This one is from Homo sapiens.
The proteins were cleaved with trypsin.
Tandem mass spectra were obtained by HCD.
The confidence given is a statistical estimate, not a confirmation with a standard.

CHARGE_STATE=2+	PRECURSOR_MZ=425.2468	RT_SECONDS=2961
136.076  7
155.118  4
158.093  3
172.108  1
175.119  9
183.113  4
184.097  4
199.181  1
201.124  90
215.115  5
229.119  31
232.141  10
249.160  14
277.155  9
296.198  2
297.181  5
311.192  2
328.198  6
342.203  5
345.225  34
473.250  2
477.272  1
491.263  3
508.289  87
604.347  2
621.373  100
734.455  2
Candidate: N[Deamidated]LLYLGR 99%
Bond coverage: 6 of 6 | Protein match: Electron transfer flavoprotein regulatory factor 1 (ETFRF1, Q6IPR1) | Residues: 17-23 | Residues whose order the peaks leave open: none
Labelled peaks:
ion	m/z
y5	621.373
a2	201.124
y4	508.289
y3	345.225
b2	229.119
int LY-CO	249.160
y2	232.141
int LY	277.155
y1	175.119
imm(Y)	136.076
y3-NH3	328.198
y2-NH3	215.115
b3	342.203
y4-NH3	491.263
y1-NH3	158.093
y5-NH3	604.347
y6	734.455
y5 2+	311.192